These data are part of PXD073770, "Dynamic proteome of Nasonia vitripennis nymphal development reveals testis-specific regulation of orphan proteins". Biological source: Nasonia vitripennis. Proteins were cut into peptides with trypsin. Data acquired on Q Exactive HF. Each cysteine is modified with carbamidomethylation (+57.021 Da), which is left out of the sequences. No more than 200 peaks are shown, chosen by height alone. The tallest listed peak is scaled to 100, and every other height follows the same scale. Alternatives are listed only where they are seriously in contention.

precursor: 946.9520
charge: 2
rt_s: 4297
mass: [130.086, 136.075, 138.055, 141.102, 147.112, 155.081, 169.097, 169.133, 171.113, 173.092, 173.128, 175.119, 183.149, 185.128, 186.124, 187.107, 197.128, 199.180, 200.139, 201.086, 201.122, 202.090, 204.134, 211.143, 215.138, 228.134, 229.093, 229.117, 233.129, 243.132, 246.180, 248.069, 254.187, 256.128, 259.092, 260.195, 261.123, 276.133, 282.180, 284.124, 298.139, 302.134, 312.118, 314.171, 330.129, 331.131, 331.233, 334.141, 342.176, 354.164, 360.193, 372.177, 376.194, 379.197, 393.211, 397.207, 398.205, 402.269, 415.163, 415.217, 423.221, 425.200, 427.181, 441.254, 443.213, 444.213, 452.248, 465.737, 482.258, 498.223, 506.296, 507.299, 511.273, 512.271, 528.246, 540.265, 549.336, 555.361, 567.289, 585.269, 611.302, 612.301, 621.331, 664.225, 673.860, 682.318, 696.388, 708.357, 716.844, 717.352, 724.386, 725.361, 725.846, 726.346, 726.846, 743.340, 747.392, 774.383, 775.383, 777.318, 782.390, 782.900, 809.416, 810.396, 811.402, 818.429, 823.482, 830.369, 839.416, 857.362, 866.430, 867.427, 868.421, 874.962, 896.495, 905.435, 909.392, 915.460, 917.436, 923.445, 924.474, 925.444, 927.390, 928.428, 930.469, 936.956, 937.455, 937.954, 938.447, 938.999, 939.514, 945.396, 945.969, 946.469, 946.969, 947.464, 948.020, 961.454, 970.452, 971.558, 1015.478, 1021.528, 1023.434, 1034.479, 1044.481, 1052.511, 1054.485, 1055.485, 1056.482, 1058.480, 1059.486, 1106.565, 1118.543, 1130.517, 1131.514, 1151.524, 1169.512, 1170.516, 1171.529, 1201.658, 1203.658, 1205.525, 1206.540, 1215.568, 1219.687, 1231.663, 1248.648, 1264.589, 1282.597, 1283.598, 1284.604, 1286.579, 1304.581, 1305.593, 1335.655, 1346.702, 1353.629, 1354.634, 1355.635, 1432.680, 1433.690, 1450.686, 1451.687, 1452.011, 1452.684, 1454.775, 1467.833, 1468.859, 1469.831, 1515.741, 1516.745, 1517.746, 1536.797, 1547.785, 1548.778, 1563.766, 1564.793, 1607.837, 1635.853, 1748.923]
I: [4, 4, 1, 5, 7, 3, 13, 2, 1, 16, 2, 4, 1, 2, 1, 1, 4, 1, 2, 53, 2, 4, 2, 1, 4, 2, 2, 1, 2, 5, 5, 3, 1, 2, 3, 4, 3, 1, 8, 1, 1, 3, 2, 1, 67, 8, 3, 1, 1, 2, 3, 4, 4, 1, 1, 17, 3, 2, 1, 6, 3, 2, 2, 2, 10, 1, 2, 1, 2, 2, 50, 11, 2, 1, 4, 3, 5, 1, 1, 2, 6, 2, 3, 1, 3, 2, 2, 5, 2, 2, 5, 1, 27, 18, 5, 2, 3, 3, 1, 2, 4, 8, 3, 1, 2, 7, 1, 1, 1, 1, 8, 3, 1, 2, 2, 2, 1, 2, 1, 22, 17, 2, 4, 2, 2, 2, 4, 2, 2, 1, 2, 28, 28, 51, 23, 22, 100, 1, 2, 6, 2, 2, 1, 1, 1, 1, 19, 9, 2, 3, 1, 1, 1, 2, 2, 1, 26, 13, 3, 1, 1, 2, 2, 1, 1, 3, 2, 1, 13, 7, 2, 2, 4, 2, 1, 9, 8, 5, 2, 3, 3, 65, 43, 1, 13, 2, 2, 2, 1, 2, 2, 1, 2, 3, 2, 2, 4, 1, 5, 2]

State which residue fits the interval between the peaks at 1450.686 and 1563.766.
Gap 113.080: leucine or isoleucine (L/I), residue mass 113.084.

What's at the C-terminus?
Lysine [K].

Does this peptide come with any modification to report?
No reportable modification.

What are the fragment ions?
- y1 +K, 147.112
- y2 +V, 246.180
- y4 +PY, 506.296
- y6 +SD, 708.357
- y8 +GT, 866.430
- y9 +G, 923.445
- y10 +M, 1054.485
- y11 +D, 1169.512
- y12 +L, 1282.597
- y13 +A, 1353.629
- y14 +P, 1450.686
- y14²⁺, 725.846
- y15 +L, 1563.766
- y15²⁺, 782.390
- b2 +AE, 201.086
- b3 +E, 330.129
- b4 +L, 443.213
- b5 +P, 540.265
- b6 +A, 611.302
- b7 +L, 724.386
- b8 +D, 839.416
- b9 +M, 970.452
- y1-NH3, 130.086
- y9-H2O, 905.435
- y12-H2O, 1264.589
- y14-H2O, 1432.680
- y14-H2O²⁺, 716.844
- b3-H2O, 312.118
- b4-H2O, 425.200
- a2, 173.092
- a3, 302.134
- a4, 415.217
- a5, 512.271
- a7, 696.388
- int(PA-CO), 141.102
- int(PA), 169.097
- int(LP-CO), 183.149
- int(AL), 185.128
- int(LD-CO), 201.122
- int(LP), 211.143
- int(EL-CO), 215.138
- int(LD), 229.117
- int(PY-CO), 233.129
- int(EL), 243.132
- int(EE), 259.092
- int(PY), 261.123
- int(LPA), 282.180
- int(EEL-H2O), 354.164
- int(PYV), 360.193
- int(EEL), 372.177
- int(PALD), 397.207
- int(PALDM), 528.246
- int(PALDMG), 585.269
- imm Y, 136.075
- b2 isotope, 202.090
- b3 isotope, 331.131
- b4 isotope, 444.213
- y4 isotope, 507.299
- b6 isotope, 612.301
- y14-H2O²⁺ isotope, 717.352
- y14²⁺ isotope, 726.346
- y14²⁺ 2nd isotope, 726.846
- y8 isotope, 867.427
- y10 isotope, 1055.485
- y10 2nd isotope, 1056.482
- y11 isotope, 1170.516
- y11 2nd isotope, 1171.529
- y12 isotope, 1283.598
- y12 2nd isotope, 1284.604
- y13 isotope, 1354.634
- y13 2nd isotope, 1355.635
- y14-H2O isotope, 1433.690
- y14 isotope, 1451.687
- y14 2nd isotope, 1452.684

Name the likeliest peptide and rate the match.
AEELPALDMGGTSDPYVK (prob. 0.99)

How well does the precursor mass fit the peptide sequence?
From the calculated m/z, 946.9509, an error of +1.1 ppm follows.

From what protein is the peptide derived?
C2 domain-containing protein (A0A7M7IM20), residues 199 to 216; it is shared, with other genes numbering 7.